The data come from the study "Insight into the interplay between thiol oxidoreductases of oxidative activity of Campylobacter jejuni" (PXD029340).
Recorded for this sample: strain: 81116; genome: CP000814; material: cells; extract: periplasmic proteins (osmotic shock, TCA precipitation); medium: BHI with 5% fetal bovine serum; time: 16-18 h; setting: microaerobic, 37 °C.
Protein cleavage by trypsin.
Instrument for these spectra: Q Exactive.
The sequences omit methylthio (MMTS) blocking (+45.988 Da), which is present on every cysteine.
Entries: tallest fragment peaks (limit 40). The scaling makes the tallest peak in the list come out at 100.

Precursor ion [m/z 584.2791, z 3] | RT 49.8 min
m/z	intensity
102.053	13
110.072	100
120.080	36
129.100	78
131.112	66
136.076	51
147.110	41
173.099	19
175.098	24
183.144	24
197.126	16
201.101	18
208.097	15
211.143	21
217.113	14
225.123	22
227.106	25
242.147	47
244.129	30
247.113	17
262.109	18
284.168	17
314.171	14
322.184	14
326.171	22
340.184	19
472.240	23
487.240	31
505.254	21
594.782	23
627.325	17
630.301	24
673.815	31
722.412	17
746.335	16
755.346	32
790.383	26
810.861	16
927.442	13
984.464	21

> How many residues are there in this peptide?
Residue count: 15.

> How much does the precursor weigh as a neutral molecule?
Taking the proton mass 1.00728 off the m/z and then multiplying by 3 gives 1749.815 Da.

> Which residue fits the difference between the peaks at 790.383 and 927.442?
Subtraction gives 137.059, which matches the residue mass of histidine (H) (137.059).

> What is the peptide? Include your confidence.
IQYSAGFGHYTQNHK
Probability correct: 99%

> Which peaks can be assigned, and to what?
* 110.072 = imm. H
* 136.076 = imm. Y
* 242.147 = b2+
* 147.110 = y1+
* 120.080 = imm. F
* 755.346 = y13++
* 673.815 = y12++
* 790.383 = y6+
* 630.301 = y11++
* 594.782 = y10++
* 225.123 = b2-NH3+
* 984.464 = y8+
* 284.168 = y2+
* 627.325 = y5+
* 810.861 = y14-NH3++
* 746.335 = y13-H2O++
* 927.442 = y7+

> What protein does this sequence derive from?
Uncharacterized protein (C3H57_01730, A0A431DPG6), residues 7 to 21; the same sequence is also encoded elsewhere (other genes: 4).

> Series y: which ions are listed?
y1, y2, y5, y6, y7, y8, y10, y11, y12 and y13.